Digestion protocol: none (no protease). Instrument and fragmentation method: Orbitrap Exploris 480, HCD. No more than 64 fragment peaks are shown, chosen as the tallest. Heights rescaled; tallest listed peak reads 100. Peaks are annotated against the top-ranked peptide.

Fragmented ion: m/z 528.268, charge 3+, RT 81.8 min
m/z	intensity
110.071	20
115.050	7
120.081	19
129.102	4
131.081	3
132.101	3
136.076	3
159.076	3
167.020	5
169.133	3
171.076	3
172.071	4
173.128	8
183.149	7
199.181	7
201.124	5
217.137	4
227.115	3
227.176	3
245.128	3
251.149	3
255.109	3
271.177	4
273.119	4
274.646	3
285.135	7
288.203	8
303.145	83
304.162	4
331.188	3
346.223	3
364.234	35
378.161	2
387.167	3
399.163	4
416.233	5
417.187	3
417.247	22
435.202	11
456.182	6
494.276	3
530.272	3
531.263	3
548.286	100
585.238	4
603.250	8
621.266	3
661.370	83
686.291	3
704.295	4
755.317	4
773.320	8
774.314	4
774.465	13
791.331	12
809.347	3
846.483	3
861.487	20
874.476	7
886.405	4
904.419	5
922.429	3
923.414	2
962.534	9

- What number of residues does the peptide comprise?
  16 amino acid residues.

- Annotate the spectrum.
  y1 +L 132.101, y2 +R 288.203, y3 +E 417.247, y4 +M 548.286, y4^2+ 274.646, y5 +L 661.370, y5^2+ 331.188, y6 +L 774.465, y7 +S 861.487, y8 +T 962.534, b2 +GG 115.050, b3 +G 172.071, b4 +T 273.119, b8 621.266, b10 +TS 809.347, b11 +L 922.429, y2-NH3 271.177, y4-H2O 530.272, y4-NH3 531.263, b4-H2O 255.109, b6-H2O 399.163, b7-H2O 456.182, b8-H2O 603.250, b9-H2O 704.295, b10-H2O 791.331, b11-H2O 904.419, internal-GT-CO 131.081, internal-GT 159.076, internal-SL-CO 173.128, internal-LL-CO 199.181, internal-SL 201.124, internal-LL 227.176, imm F 120.081

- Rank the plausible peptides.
  GGGTGSGFTSLLMERL
Match probability: 99%

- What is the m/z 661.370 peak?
  m/z 661.370 is identified as y5, representing the last 5 residues (LMERL), charge 1+.

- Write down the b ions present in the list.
  b2, b3, b4, b8, b10 and b11.

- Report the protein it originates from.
  Tubulin alpha chain-like 3 (TUBAL3, A6NHL2, Homo sapiens), residues 149 to 164; number of other genes with the same peptide: 5.

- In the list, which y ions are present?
  y1, y2, y3, y4, y5, y6, y7 and y8.